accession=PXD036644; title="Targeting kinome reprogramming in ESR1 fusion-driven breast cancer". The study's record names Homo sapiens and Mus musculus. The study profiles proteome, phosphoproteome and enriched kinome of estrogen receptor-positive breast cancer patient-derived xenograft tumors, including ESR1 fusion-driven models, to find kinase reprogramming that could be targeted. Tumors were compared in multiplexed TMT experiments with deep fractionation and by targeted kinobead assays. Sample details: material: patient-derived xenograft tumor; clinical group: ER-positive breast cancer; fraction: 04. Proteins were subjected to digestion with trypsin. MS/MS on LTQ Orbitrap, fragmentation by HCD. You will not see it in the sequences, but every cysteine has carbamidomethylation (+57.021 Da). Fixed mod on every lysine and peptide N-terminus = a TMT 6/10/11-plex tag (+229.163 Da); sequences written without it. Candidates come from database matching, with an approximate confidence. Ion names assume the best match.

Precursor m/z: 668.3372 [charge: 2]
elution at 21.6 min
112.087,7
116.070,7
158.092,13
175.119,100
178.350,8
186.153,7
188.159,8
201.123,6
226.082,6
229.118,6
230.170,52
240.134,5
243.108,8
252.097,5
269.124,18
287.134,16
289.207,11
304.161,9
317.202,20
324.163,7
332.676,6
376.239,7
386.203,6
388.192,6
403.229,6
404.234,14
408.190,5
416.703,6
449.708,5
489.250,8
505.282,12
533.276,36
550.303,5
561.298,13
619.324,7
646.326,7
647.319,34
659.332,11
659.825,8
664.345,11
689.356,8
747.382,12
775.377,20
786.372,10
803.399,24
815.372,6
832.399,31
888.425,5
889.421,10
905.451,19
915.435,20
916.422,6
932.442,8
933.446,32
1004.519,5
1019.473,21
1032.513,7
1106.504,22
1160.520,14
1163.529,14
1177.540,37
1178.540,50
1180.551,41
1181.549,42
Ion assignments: y1 at 175.119, y2 at 304.161, y3 at 403.229, y5 at 561.298, y6 at 689.356, y7 at 803.399, y8 at 932.442, y9 at 1019.473, b1 at 317.202, b2 at 404.234, b3 at 533.276, b4 at 647.319, b5 at 775.377, b6 at 832.399, b7 at 933.446, b8 at 1032.513, y1-NH3 at 158.092, y2-NH3 at 287.134, y3-NH3 at 386.203, y7-NH3 at 786.372, b6-NH3 at 815.372, b7-H2O at 915.435, b7-NH3 at 916.422, a1 at 289.207, a2 at 376.239, a3 at 505.282, a4 at 619.324, a5 at 747.382, a7 at 905.451, a8 at 1004.519, precursor-H2O++ at 659.332, precursor-NH3++ at 659.825, internal TV at 201.123, internal VE at 229.118, internal NQ at 243.108, imm R-NH3 at 112.087, tag ion at 230.170
Top hit: SSENQGTVER 99%
Elemental formula: C50[13C]4H91N16[15N]O22
Mass error: -2.3 ppm
Intensity explained: 63%
Backbone bonds with an ion: 9 of 9
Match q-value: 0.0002
Neutral mass: 1334.660 Da
Order not fixed by the main ion series: none